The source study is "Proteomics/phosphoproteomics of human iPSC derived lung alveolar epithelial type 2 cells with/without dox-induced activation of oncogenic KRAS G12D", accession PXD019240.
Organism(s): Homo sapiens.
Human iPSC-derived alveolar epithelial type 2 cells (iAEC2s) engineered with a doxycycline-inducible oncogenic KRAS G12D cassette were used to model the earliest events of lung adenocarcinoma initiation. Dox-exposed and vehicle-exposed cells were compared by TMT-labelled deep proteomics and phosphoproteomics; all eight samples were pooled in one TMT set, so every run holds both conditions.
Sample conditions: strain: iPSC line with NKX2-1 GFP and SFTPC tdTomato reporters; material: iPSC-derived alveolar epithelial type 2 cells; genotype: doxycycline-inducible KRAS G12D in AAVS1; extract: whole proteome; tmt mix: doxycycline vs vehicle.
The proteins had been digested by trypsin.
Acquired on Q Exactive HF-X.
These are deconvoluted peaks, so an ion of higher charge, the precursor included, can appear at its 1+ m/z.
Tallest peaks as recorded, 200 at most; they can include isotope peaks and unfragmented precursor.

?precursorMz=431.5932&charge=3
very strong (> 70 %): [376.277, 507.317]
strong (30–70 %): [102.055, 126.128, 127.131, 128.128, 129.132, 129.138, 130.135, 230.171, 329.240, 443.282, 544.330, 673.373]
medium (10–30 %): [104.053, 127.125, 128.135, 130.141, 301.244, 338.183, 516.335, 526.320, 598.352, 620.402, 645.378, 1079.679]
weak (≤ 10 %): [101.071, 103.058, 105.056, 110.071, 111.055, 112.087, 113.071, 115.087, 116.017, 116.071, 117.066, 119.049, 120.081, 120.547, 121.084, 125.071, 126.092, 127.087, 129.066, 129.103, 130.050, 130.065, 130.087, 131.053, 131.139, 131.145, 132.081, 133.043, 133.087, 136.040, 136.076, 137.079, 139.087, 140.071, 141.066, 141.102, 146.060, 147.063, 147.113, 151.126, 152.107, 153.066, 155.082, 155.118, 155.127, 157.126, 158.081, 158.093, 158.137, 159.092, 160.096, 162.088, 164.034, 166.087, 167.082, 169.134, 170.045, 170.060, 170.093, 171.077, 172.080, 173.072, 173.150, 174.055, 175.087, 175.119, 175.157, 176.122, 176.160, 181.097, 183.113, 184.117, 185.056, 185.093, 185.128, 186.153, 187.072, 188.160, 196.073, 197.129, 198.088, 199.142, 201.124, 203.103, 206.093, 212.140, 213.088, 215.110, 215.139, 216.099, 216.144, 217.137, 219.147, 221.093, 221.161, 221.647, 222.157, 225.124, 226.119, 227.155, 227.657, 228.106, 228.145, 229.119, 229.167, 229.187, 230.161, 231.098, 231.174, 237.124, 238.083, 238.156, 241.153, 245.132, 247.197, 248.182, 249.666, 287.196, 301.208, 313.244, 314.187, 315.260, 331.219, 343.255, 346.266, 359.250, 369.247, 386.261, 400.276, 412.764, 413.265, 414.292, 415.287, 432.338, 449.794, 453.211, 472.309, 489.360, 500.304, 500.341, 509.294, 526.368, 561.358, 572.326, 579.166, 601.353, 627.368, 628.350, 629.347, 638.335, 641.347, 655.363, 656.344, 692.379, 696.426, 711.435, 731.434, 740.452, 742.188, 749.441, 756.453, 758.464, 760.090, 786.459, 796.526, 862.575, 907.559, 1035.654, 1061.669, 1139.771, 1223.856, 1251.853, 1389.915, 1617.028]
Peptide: [+229.1629]-VNTELMK[+229.1629]
Match confidence: 99%
Mods: a TMT 6/10/11-plex tag on the N-terminus and a TMT 6/10/11-plex tag on K7; Share of listed intensity explained: 76%; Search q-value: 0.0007; Protein: Tripeptidyl-peptidase 1 (TPP1, O14773); Protein's organism: Homo sapiens
Peak identities: 102.06: imm(E), 103.06: imm(E) M+1, 104.05: imm(M), 105.06: imm(M) M+1, 126.13: reporter, 127.13: reporter, 127.13: reporter, 128.13: reporter, 128.14: reporter, 129.13: reporter, 129.14: reporter, 130.14: reporter, 130.14: reporter, 131.14: reporter, 131.15: reporter, 198.09: NT-H2O internal, 203.10: TE-CO internal, 213.09: TE-H2O internal, 216.10: NT internal, 217.14: LM-CO internal, 230.17: tag ion, 231.10: TE internal, 231.17: tag ion M+1, 245.13: LM internal, 301.24: a1, 329.24: b1, 359.25: y1-NH3, 376.28: y1, 415.29: a2, 443.28: b2, 507.32: y2, 516.34: a3, 526.32: b3-H2O, 544.33: b3, 620.40: y3, 645.38: a4, 655.36: b4-H2O, 656.34: b4-NH3, 673.37: b4, 731.43: y4-H2O, 749.44: y4, 758.46: a5, 786.46: b5